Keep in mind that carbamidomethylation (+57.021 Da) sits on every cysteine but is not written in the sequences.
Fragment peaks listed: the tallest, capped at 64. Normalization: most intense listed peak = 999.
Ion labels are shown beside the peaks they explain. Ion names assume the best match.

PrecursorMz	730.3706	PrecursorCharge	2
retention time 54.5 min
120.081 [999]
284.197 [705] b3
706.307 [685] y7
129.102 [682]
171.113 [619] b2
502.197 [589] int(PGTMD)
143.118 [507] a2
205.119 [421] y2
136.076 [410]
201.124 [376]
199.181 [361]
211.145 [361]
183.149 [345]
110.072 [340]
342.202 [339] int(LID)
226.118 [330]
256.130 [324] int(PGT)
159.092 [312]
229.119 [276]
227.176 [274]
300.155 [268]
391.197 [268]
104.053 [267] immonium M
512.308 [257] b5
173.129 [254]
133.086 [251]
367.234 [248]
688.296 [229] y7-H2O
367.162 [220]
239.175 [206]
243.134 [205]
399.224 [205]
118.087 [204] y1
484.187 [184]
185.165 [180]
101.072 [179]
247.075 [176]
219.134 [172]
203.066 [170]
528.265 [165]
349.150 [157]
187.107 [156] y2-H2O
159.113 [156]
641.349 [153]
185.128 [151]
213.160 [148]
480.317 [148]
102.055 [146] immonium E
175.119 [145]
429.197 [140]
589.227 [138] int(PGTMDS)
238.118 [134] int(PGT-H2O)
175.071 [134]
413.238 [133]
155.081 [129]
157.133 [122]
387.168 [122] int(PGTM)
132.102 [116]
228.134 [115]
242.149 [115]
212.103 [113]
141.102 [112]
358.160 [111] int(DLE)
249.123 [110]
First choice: AVLIDLEPGTMDSV (0.80)
Precursor neutral mass: 1458.727 Da

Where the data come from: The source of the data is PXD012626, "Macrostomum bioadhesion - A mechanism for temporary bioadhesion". The sample originates from Macrostomum lignano. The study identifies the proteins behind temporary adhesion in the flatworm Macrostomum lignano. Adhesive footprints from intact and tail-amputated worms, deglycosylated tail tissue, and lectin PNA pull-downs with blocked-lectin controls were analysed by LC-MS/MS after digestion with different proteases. Recorded for this sample: strain: DV1. Digest: trypsin. Recorded with HCD fragmentation (instrument: Q Exactive).